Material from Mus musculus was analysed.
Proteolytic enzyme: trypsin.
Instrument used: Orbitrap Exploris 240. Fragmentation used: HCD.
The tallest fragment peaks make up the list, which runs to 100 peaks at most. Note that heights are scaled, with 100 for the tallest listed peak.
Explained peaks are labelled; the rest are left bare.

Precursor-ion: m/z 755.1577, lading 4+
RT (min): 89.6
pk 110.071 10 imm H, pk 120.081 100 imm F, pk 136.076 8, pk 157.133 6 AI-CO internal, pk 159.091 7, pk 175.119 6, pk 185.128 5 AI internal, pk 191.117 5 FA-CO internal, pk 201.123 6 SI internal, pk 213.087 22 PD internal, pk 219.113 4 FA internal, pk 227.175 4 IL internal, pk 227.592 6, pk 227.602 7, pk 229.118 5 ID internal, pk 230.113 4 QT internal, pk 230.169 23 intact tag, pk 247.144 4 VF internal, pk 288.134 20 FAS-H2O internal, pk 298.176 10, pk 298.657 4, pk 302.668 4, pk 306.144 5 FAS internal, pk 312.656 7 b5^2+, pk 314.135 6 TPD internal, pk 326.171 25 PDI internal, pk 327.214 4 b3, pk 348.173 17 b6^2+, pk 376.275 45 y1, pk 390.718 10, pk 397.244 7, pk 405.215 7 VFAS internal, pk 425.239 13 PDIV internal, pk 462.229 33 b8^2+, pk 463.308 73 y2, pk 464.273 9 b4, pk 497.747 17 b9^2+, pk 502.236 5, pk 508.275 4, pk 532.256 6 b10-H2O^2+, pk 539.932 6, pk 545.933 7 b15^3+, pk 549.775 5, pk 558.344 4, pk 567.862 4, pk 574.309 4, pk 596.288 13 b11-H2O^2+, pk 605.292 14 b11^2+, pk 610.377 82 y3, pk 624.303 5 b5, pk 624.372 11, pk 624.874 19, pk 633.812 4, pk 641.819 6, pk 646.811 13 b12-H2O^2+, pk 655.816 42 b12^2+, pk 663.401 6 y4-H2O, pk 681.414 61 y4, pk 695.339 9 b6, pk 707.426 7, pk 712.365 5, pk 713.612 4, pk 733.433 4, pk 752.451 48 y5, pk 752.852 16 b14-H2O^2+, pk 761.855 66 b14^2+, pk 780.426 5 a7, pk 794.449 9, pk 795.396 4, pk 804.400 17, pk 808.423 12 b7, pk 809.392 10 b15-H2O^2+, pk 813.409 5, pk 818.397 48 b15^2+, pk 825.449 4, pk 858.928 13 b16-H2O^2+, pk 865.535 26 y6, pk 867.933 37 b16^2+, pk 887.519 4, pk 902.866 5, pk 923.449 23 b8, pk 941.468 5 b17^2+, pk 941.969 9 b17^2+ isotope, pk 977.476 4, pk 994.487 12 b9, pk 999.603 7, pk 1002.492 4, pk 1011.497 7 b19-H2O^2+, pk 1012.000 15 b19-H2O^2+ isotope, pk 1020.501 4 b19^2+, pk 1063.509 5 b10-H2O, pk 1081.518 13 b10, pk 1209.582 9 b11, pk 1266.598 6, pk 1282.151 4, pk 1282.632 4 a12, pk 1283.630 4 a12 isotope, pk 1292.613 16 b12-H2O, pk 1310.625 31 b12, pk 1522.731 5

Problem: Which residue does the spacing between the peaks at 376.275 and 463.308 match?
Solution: Peak-to-peak difference 87.033; matches serine (S), residue mass 87.032.

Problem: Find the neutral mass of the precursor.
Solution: Neutral mass: 3016.602 Da; formula: (m/z − 1.00728) × 4.

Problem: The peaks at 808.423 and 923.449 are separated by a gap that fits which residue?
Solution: That is a gap of 115.026, so it matches aspartate (D) (residue mass 115.027).

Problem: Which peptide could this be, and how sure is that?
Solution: RGIHC(+57.02)AIDASQTPDIVFASILAAFSK(+229.16)
Certainty: 99%

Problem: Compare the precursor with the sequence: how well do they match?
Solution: Taking 755.1575 as the calculated m/z, the error equals +0.3 ppm.